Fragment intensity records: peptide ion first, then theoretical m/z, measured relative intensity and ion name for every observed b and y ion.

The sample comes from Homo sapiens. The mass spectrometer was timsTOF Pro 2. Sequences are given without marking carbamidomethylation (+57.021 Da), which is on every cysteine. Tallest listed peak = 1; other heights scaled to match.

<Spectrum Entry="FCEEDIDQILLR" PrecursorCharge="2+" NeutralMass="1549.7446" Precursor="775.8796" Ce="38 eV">
<peak_list>
  <pt mz="308.106" intensity="0.41" ann="b2"/>
  <pt mz="401.287" intensity="0.07" ann="y3"/>
  <pt mz="437.149" intensity="0.27" ann="b3"/>
  <pt mz="514.371" intensity="0.16" ann="y4"/>
  <pt mz="566.192" intensity="0.44" ann="b4"/>
  <pt mz="642.430" intensity="0.50" ann="y5"/>
  <pt mz="681.218" intensity="0.44" ann="b5"/>
  <pt mz="757.457" intensity="1.00" ann="y6"/>
  <pt mz="794.303" intensity="0.43" ann="b6"/>
  <pt mz="870.541" intensity="0.24" ann="y7"/>
  <pt mz="909.329" intensity="0.16" ann="b7"/>
  <pt mz="985.568" intensity="0.35" ann="y8"/>
  <pt mz="1114.610" intensity="0.39" ann="y9"/>
  <pt mz="1243.653" intensity="0.48" ann="y10"/>
  <pt mz="1403.683" intensity="0.19" ann="y11"/>
</peak_list>
</Spectrum>

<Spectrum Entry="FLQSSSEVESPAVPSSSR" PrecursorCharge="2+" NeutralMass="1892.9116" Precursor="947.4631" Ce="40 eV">
<peak_list>
  <pt mz="349.183" intensity="0.22" ann="y3"/>
  <pt mz="389.218" intensity="0.32" ann="b3"/>
  <pt mz="533.268" intensity="1.00" ann="y5"/>
  <pt mz="563.282" intensity="0.14" ann="b5"/>
  <pt mz="632.336" intensity="0.30" ann="y6"/>
  <pt mz="779.357" intensity="0.44" ann="b7"/>
  <pt mz="800.426" intensity="0.31" ann="y8"/>
  <pt mz="878.425" intensity="0.37" ann="b8"/>
  <pt mz="887.458" intensity="0.18" ann="y9"/>
  <pt mz="1007.468" intensity="0.26" ann="b9"/>
  <pt mz="1016.501" intensity="0.33" ann="y10"/>
  <pt mz="1094.500" intensity="0.31" ann="b10"/>
  <pt mz="1115.569" intensity="0.24" ann="y11"/>
  <pt mz="1262.590" intensity="0.23" ann="b12"/>
  <pt mz="1361.658" intensity="0.07" ann="b13"/>
  <pt mz="1505.708" intensity="0.05" ann="y15"/>
  <pt mz="1545.743" intensity="0.20" ann="b15"/>
</peak_list>
</Spectrum>

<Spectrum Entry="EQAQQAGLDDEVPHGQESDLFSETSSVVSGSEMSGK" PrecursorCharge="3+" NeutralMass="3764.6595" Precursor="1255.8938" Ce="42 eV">
<peak_list>
  <pt mz="422.207" intensity="1.00" ann="y4"/>
  <pt mz="638.281" intensity="0.65" ann="y6"/>
  <pt mz="656.300" intensity="0.55" ann="b6"/>
  <pt mz="695.303" intensity="0.30" ann="y7"/>
  <pt mz="782.335" intensity="0.66" ann="y8"/>
  <pt mz="826.405" intensity="0.26" ann="b8"/>
  <pt mz="881.403" intensity="0.70" ann="y9"/>
  <pt mz="980.472" intensity="0.80" ann="y10"/>
  <pt mz="1074.477" intensity="0.62" ann="b20²⁺"/>
  <pt mz="1191.528" intensity="0.78" ann="b22²⁺"/>
</peak_list>
</Spectrum>

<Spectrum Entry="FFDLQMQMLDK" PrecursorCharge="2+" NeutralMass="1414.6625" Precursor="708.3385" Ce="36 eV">
<peak_list>
  <pt mz="295.144" intensity="0.29" ann="b2"/>
  <pt mz="375.224" intensity="0.38" ann="y3"/>
  <pt mz="410.171" intensity="1.00" ann="b3"/>
  <pt mz="506.264" intensity="0.30" ann="y4"/>
  <pt mz="523.255" intensity="0.26" ann="b4"/>
  <pt mz="634.323" intensity="0.30" ann="y5"/>
  <pt mz="765.363" intensity="0.36" ann="y6"/>
  <pt mz="893.422" intensity="0.58" ann="y7"/>
  <pt mz="910.413" intensity="0.25" ann="b7"/>
  <pt mz="1006.506" intensity="0.33" ann="y8"/>
  <pt mz="1121.533" intensity="0.33" ann="y9"/>
  <pt mz="1268.601" intensity="0.27" ann="y10"/>
</peak_list>
</Spectrum>

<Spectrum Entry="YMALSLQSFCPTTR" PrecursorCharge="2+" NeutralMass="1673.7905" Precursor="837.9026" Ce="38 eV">
<peak_list>
  <pt mz="295.111" intensity="0.68" ann="b2"/>
  <pt mz="366.148" intensity="1.00" ann="b3"/>
  <pt mz="474.267" intensity="0.71" ann="y4"/>
  <pt mz="479.232" intensity="0.23" ann="b4"/>
  <pt mz="566.264" intensity="0.36" ann="b5"/>
  <pt mz="634.298" intensity="0.45" ann="y5"/>
  <pt mz="679.348" intensity="0.56" ann="b6"/>
  <pt mz="781.366" intensity="0.94" ann="y6"/>
  <pt mz="807.407" intensity="0.61" ann="b7"/>
  <pt mz="868.398" intensity="0.99" ann="y7"/>
  <pt mz="894.439" intensity="0.64" ann="b8"/>
  <pt mz="996.457" intensity="0.99" ann="y8"/>
  <pt mz="1041.507" intensity="0.49" ann="b9"/>
  <pt mz="1109.541" intensity="0.53" ann="y9"/>
  <pt mz="1196.573" intensity="0.34" ann="y10"/>
  <pt mz="1298.591" intensity="0.56" ann="b11"/>
  <pt mz="1309.657" intensity="0.13" ann="y11"/>
  <pt mz="1380.694" intensity="0.27" ann="y12"/>
</peak_list>
</Spectrum>

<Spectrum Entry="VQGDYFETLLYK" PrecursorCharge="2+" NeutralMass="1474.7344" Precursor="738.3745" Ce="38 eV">
<peak_list>
  <pt mz="228.134" intensity="0.76" ann="b2"/>
  <pt mz="310.176" intensity="0.52" ann="y2"/>
  <pt mz="400.183" intensity="0.83" ann="b4"/>
  <pt mz="423.260" intensity="1.00" ann="y3"/>
  <pt mz="536.344" intensity="0.52" ann="y4"/>
  <pt mz="563.246" intensity="0.52" ann="b5"/>
  <pt mz="637.392" intensity="0.52" ann="y5"/>
  <pt mz="766.435" intensity="0.60" ann="y6"/>
  <pt mz="839.357" intensity="0.31" ann="b7"/>
  <pt mz="913.503" intensity="0.83" ann="y7"/>
  <pt mz="940.405" intensity="0.32" ann="b8"/>
  <pt mz="1076.566" intensity="0.19" ann="y8"/>
  <pt mz="1191.593" intensity="0.22" ann="y9"/>
  <pt mz="1248.615" intensity="0.81" ann="y10"/>
  <pt mz="1376.673" intensity="0.42" ann="y11"/>
</peak_list>
</Spectrum>